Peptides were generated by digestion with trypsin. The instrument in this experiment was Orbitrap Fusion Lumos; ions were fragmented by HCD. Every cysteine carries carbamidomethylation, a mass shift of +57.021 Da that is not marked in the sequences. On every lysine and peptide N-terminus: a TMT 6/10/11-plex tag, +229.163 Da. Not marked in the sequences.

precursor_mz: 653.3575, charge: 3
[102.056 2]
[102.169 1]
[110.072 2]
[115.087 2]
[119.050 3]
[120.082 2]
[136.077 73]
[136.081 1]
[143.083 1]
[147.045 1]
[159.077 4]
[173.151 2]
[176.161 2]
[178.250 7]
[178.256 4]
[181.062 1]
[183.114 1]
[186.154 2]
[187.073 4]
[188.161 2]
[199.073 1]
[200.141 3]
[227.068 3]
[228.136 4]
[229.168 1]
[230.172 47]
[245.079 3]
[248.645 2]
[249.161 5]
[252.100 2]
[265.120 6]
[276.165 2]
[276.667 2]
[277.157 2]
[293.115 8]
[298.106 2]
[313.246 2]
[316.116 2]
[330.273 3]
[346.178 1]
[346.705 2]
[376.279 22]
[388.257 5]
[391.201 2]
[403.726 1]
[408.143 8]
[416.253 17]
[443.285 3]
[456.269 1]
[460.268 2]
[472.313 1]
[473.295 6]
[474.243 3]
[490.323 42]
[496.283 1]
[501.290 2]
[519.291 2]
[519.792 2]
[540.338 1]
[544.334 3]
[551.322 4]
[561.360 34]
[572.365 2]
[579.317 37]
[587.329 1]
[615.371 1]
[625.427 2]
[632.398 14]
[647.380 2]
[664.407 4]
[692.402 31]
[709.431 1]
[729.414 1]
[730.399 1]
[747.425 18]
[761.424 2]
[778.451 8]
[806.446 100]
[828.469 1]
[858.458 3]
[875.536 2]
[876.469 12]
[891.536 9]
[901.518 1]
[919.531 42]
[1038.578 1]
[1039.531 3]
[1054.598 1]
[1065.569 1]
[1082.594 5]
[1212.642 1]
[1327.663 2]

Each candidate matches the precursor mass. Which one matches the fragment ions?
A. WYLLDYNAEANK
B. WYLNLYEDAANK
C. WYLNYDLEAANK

Option B. Number of matched b and y ions: 7 for A, 13 for B and 9 for C.

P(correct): 0.99
Peak assignments:
376.279  y1
490.323  y2
561.360  y3
632.398  y4
747.425  y5
876.469  y6
1039.531  y7
416.253  b1
579.317  b2
692.402  b3
806.446  b4
919.531  b5
1082.594  b6
472.313  y2-H2O
473.295  y2-NH3
544.334  y3-NH3
615.371  y4-NH3
729.414  y5-H2O
730.399  y5-NH3
858.458  y6-H2O
901.518  b5-H2O
1065.569  b6-NH3
388.257  a1
551.322  a2
664.407  a3
778.451  a4
891.536  a5
1054.598  a6
115.087  internal-AA-CO
143.083  internal-AA
159.077  internal-DA-CO
187.073  internal-DA
200.141  internal-LN-CO
227.068  internal-ED-H2O
228.136  internal-LN
245.079  internal-ED
249.161  internal-YL-CO
265.120  internal-YE-CO
277.157  internal-YL
293.115  internal-YE
298.106  internal-EDA-H2O
316.116  internal-EDA
391.201  internal-YLN
408.143  internal-YED
102.056  imm(E)
136.077  imm(Y)
230.172  cleaved tag